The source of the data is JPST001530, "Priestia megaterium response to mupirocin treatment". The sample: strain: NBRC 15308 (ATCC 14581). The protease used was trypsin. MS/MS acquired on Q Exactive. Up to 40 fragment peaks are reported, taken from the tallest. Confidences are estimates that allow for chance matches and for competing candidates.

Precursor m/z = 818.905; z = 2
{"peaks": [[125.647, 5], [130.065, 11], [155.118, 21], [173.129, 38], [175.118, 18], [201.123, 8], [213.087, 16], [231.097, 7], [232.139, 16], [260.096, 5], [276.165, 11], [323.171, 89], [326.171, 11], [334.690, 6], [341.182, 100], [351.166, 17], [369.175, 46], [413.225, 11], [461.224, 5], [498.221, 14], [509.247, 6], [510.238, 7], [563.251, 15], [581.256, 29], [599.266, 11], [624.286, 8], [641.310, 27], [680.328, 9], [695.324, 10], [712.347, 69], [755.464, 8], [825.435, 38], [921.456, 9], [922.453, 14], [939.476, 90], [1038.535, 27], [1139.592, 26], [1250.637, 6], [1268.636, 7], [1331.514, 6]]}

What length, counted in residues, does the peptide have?
The peptide has 15 residues.

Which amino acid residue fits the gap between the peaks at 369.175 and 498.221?
The residue matching the gap of 129.046 is glutamate (E), residue mass 129.043.

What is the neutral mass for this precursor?
Neutral mass: 1635.795 Da; formula: (m/z − 1.00728) × 2.

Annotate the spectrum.
175.118 = y1, 276.165 = y2, 413.225 = y3, 641.310 = y5, 712.347 = y6, 825.435 = y7, 939.476 = y8, 1038.535 = y9, 1139.592 = y10, 1268.636 = y11, 369.175 = b4, 498.221 = b5, 599.266 = b6, 510.238 = y4-NH3, 624.286 = y5-NH3, 695.324 = y6-NH3, 921.456 = y8-H2O, 922.453 = y8-NH3, 351.166 = b4-H2O, 581.256 = b6-H2O, 680.328 = b7-H2O, 341.182 = a4, 173.129 = int SI-CO, 201.123 = int SI, 213.087 = int ET-H2O, 231.097 = int ET

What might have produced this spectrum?
1. [Gln->pyro-Glu]-QGSIETVNLANNHTR: 0.99